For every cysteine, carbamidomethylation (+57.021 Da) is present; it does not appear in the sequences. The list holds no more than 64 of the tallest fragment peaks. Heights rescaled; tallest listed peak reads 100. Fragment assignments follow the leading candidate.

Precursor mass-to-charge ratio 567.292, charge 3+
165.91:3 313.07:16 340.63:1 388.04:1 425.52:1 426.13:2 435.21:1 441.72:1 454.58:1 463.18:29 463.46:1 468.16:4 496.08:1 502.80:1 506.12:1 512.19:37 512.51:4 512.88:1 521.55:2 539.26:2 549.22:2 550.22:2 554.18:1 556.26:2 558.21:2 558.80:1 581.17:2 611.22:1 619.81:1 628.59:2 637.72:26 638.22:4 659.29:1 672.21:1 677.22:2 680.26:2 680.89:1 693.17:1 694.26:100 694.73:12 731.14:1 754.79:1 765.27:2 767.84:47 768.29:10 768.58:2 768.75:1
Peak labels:
mz,ion
468.16,y(9)^2+
512.19,y(10)^2+ +S
694.26,y(13)^2+ +IDH
463.18,y(13)^3+
313.07,b(3) +AKI
768.29,b(15)-18^2+
Top candidate: AKIIDHSGDPAEGVYK - toss-up

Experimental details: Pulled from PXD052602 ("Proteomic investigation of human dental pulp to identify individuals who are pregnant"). Taxonomy: Homo sapiens. The sample: material: dental pulp. Cleavage enzyme: trypsin. Fragmentation: CID; instrument: LTQ Orbitrap Elite. The fragment scans are low resolution (about ±0.5 m/z).